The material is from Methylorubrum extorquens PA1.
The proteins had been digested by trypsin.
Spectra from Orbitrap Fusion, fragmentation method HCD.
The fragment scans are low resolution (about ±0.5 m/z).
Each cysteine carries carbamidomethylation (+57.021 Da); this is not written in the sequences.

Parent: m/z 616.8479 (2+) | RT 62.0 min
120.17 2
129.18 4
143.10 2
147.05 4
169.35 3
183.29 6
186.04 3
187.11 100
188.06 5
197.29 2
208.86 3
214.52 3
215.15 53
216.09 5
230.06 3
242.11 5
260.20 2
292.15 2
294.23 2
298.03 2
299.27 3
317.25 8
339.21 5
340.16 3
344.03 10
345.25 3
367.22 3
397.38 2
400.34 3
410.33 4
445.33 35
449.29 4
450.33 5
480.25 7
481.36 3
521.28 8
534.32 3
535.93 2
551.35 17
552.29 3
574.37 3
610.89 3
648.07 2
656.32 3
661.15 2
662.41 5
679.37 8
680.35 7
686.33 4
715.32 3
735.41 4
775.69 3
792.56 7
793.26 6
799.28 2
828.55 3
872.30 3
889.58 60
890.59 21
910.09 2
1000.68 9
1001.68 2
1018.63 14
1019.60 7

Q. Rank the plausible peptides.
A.
1. TLEPLQAYGLK (confidence 99%)

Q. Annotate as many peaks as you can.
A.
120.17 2 none
129.18 4 y1-H2O
143.10 2 none
147.05 4 y1
169.35 3 none
183.29 6 none
186.04 3 none
187.11 100 a2
188.06 5 none
197.29 2 none
208.86 3 none
214.52 3 none
215.15 53 b2
216.09 5 none
230.06 3 none
242.11 5 none
260.20 2 y2
292.15 2 none
294.23 2 none
298.03 2 none
299.27 3 y3-H2O
317.25 8 y3
339.21 5 none
340.16 3 none
344.03 10 b3
345.25 3 none
367.22 3 none
397.38 2 none
400.34 3 none
410.33 4 none
445.33 35 y8^2
449.29 4 none
450.33 5 none
480.25 7 y4
481.36 3 y4 isotope
521.28 8 none
534.32 3 y5-NH3
535.93 2 none
551.35 17 y5
552.29 3 y5 isotope
574.37 3 none
610.89 3 none
648.07 2 none
656.32 3 none
661.15 2 none
662.41 5 y6-NH3
679.37 8 y6
680.35 7 none
686.33 4 none
715.32 3 none
735.41 4 b7-H2O
775.69 3 none
792.56 7 y7
793.26 6 none
799.28 2 none
828.55 3 none
872.30 3 none
889.58 60 y8
890.59 21 y8 isotope
910.09 2 none
1000.68 9 y9-H2O
1001.68 2 y9-H2O isotope
1018.63 14 y9
1019.60 7 y9 isotope

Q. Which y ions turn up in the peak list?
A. y1, y2, y3, y4, y5, y6, y7, y8 and y9.

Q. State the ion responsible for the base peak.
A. m/z 187.11 corresponds to a2, i.e. the first 2 residues (TL), charge 1+, minus CO.

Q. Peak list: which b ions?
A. b2 and b3.

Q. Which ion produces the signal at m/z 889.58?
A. The m/z 889.58 peak is y8, meaning the last 8 residues (PLQAYGLK), charge 1+.